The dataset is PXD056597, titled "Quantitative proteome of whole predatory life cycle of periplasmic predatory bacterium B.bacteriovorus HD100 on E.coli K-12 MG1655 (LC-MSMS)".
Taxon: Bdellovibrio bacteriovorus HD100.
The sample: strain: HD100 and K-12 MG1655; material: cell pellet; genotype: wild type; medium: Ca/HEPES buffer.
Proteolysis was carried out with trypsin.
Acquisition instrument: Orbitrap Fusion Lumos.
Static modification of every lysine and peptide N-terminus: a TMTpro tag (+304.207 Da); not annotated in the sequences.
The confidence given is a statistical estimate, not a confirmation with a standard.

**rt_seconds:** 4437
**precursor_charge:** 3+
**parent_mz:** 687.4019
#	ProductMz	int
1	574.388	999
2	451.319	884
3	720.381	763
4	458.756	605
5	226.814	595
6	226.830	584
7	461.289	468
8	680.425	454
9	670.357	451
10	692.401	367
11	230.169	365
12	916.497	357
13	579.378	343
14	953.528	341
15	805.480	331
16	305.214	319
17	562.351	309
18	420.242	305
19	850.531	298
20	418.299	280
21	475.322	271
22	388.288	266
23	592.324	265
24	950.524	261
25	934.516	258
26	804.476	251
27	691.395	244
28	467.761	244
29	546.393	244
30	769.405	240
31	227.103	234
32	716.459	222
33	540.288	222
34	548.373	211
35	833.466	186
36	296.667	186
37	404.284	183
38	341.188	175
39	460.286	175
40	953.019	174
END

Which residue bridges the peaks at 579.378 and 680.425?
Difference 101.047, in line with threonine (T) (residue mass 101.048).

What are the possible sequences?
SEAQLTYLGLTQK (confidence 99%)

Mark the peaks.
305.214 → whole tag
451.319 → y1
562.351 → y2-NH3
579.378 → y2
592.324 → b3
680.425 → y3
720.381 → b4
833.466 → b5
850.531 → y5
916.497 → b6-H2O
934.516 → b6

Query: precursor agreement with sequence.
Calc. m/z 687.4010, error +1.4 ppm.

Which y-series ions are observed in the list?
y1, y2, y3 and y5.